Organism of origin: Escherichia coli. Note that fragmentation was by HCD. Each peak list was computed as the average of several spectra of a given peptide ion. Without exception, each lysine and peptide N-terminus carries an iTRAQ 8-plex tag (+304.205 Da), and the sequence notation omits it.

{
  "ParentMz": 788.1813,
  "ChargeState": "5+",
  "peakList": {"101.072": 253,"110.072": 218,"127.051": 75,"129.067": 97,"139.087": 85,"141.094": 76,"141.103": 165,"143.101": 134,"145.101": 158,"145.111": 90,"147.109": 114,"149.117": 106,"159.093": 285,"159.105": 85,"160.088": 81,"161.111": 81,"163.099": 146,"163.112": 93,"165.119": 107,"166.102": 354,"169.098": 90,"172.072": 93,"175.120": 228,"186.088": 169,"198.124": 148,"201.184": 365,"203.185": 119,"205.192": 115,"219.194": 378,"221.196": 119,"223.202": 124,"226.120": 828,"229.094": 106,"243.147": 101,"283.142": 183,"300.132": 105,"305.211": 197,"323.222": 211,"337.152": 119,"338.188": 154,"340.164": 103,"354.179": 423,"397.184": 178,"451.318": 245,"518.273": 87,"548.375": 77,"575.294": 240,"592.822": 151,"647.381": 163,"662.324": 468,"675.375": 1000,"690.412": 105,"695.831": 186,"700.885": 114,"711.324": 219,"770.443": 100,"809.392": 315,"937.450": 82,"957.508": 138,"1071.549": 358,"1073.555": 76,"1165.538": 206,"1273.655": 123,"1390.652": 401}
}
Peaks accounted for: {"imm. Q": 101.072, "imm. W": 159.093, "internal-GGG": 172.072, "y_1+": 175.120, "internal-GGA": 186.088, "internal-GAP": 226.120, "internal-GGN": 229.094, "internal-GQP": 283.142, "internal-GNQ": 300.132, "whole tag": 305.211, "internal-GGQP": 340.164, "internal-QPQ": 354.179, "internal-PAGGN": 397.184, "y_5+": 518.273, "y_6+": 575.294, "a_5+": 647.381, "y_7+": 662.324, "b_5+": 675.375, "y_14++": 695.831, "y_8+": 809.392, "y_9+": 937.450, "b_9+": 957.508, "b_10+": 1071.549, "y_12+": 1165.538, "y_14+": 1390.652}
Candidate sequences:
* QGGGAPAGGNIGGGQPQGGWGQPQQPQGGNQFSGGAQSR (high)
PTMs: only the fixed ones
Elemental formula: C157[13C]7H250N57[15N]O56
Explained intensity: 55%
Bond coverage: 11 of 38
Order taken from the database: Q1-A5, P6-G9, I11-Q25, P26-Q27, G28-N30, G35-S38